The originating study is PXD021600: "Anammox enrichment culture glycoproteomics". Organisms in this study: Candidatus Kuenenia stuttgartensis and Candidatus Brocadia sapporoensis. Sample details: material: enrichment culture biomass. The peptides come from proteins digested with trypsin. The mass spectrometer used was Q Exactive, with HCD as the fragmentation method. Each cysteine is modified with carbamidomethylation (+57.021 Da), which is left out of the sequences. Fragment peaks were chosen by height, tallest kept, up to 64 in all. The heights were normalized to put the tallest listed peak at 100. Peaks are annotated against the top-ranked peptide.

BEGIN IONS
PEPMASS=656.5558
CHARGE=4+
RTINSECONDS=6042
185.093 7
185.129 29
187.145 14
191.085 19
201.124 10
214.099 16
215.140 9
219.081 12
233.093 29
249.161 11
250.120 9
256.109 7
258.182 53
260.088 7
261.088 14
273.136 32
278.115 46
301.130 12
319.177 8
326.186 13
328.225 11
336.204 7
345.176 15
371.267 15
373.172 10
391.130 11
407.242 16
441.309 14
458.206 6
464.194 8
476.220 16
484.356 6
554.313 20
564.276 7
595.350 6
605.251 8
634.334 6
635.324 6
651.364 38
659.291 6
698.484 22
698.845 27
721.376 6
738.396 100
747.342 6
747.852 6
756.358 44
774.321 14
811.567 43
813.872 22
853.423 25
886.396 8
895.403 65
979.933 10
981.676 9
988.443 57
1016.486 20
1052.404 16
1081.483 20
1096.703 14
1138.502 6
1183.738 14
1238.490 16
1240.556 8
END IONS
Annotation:
m/z 185.093: internal SP
m/z 185.129: b2
m/z 250.120: internal YN-CO
m/z 273.136: internal NW-CO
m/z 278.115: internal YN
m/z 301.130: internal NW
m/z 319.177: y2-NH3
m/z 326.186: y5(2+)
m/z 336.204: y2
m/z 407.242: y3
m/z 464.194: internal YNW
m/z 554.313: y4
m/z 634.334: y5-NH3
m/z 651.364: y5
m/z 698.845: y11(2+)
m/z 721.376: y6-NH3
m/z 738.396: y6
m/z 747.852: y12-NH3(2+)
m/z 756.358: y12(2+)
m/z 813.872: y13(2+)
m/z 853.423: y7
m/z 886.396: y14-H2O(2+)
m/z 895.403: y14(2+)
m/z 979.933: y15-NH3(2+)
m/z 988.443: y15(2+)
m/z 1016.486: y8
m/z 1081.483: y16(2+)
m/z 1138.502: y17(2+)
What it could be:
1. ALYNWWYDDRSHYDSPFAFR[Methyl] [90%]
Formula: C125H159N31O33
Calculated mass: 2622.1717 Da
Intensity explained: 57%
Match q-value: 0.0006
Organism: Kuenenia stuttgartiensis